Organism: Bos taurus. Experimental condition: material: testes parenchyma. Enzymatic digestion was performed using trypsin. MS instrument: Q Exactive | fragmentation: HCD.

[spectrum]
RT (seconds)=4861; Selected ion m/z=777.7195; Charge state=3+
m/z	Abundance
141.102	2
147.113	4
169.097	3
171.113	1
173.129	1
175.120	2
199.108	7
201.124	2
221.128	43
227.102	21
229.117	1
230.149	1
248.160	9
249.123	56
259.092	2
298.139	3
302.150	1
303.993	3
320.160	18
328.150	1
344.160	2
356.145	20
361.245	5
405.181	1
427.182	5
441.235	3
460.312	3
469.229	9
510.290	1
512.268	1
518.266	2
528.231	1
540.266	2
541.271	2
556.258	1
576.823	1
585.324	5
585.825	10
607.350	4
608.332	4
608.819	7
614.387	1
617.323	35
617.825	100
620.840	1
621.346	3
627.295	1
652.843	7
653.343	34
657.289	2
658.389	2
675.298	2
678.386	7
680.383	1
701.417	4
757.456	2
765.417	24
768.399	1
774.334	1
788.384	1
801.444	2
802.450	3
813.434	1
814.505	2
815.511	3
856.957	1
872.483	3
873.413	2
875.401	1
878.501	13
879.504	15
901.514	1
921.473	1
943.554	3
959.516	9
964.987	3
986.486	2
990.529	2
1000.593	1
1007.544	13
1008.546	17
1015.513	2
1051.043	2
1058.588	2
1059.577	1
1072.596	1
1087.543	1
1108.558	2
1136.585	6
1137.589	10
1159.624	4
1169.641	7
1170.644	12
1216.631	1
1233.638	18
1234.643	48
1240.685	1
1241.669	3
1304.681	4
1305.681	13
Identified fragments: 175.120 y1, 658.389 y5, 757.456 y6, 872.483 y7, 959.516 y8, 1058.588 y9, 1159.624 y10, 344.160 b4, 1240.685 y11-18, 1241.669 y11-17, 621.346 y11-17(2+)
Match: AGSQSGGSPEASGVTVSDVQELIR
Confidence in the match: probable
Precursor mass error: +0.7 ppm
Explained intensity: 4%
Bonds covered: 8 of 23
Protein match: 26S proteasome non-ATPase regulatory subunit 9 (PSMD9, Q3SZ19)
Protein positions: 5-28
Measured neutral mass: 2330.137 Da
Order taken from the database: A1-Q4, S5-V14, Q20-I23
Further peaks fit a co-eluting peptide: TFAPEEISAM(ox)VLTK [z=2] - 147.113 y1, 248.160 y2, 249.123 b2, 320.160 b3, 361.245 y3, 460.312 y4, 607.350 y5, 675.298 b6, 678.386 y6, 765.417 y7, 788.384 b7, 878.501 y8, 1007.544 y9, 1136.585 y10, 1233.638 y11, 1304.681 y12